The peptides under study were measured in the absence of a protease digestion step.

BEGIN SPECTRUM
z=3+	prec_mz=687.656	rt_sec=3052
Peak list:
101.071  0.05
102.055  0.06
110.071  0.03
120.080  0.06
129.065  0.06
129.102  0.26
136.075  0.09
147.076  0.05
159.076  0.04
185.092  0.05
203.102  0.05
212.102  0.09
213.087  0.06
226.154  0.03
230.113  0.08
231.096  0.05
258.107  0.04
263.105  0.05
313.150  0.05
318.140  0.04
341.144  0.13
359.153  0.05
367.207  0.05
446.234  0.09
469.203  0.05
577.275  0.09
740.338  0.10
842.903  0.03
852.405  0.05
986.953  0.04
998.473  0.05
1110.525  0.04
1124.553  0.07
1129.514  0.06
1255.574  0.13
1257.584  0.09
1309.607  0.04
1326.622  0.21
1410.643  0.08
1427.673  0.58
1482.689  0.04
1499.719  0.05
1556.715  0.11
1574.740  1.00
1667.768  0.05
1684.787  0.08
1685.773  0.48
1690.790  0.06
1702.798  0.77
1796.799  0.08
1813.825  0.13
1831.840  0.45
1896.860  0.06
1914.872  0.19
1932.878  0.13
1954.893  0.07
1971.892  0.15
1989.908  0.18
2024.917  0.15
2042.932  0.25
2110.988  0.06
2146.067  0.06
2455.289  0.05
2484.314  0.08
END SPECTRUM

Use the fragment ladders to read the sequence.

With a charge of 3+, the precursor at m/z 687.656 amounts to 2059.946 Da as a neutral molecule.

y ions read from the C-terminal end; the starting point is water plus a proton (19.018):
y1 147.076: +128.058 = Q
y3 318.140: +171.064 = a gap that may be G + N (this step gives no order)
y4 446.234: +128.094 = K
y5 577.275: +131.041 = M
y6 740.338: +163.063 = Y
y 1124.553: +384.215 = a gap that this step does not resolve
y 1326.622: +202.069 = a gap that may be A + M, or C + V, or D + S (this step gives no order)
y 1427.673: +101.051 = T
y 1574.740: +147.067 = F
y 1702.798: +128.058 = Q
y 1831.840: +129.042 = E
y 1932.878: +101.038 = T
y 1989.908: +57.030 = G
Spacing between the final y ion and MH+: 71.05 = A

b series, read from the N-terminus, starting from a proton (1.007):
b 129.065: +128.058 = a gap that may be Q, or A + G (this step gives no order)
b 230.113: +101.048 = T
b 359.153: +129.040 = E
b 1914.872: +1555.719 = a gap that this step does not resolve
Subtracting water and the last b ion from MH+: 128.07 = Q

These singly charged ions give only part of the sequence: AGTEQFT{202.069}{384.215}YMK{171.064}Q.

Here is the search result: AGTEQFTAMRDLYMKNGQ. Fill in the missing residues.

202.069: AM, 202.078 by calculation
384.215: RDL, 384.212 by calculation
171.064: NG, 171.064 by calculation
Total: 2059.946 Da calculated, 2059.946 Da from the precursor.

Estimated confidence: 0.99
Fragment matches: a2 (101.071); E immonium (102.055); F immonium (120.080); b2 (129.065); Y immonium (136.075); y1 (147.076); internal GT (159.076); internal TE-CO (203.102); b3-H2O (212.102); internal TE-H2O (213.087); b3 (230.113); internal TE (231.096); internal EQ (258.107); y3 (318.140); b4-H2O (341.144); b4 (359.153); y4 (446.234); b5-H2O (469.203); y5 (577.275); y6 (740.338); y14-H2O^2 (842.903); y17-NH3^2 (986.953); y9 (1124.553); y11-NH3 (1309.607); y11 (1326.622); y12-NH3 (1410.643); y12 (1427.673); y13 (1574.740); y14-H2O (1684.787); y14-NH3 (1685.773); y14 (1702.798); y15-H2O (1813.825); y15 (1831.840); b17-H2O (1896.860); b17 (1914.872); y16 (1932.878); y17-H2O (1971.892); y17 (1989.908)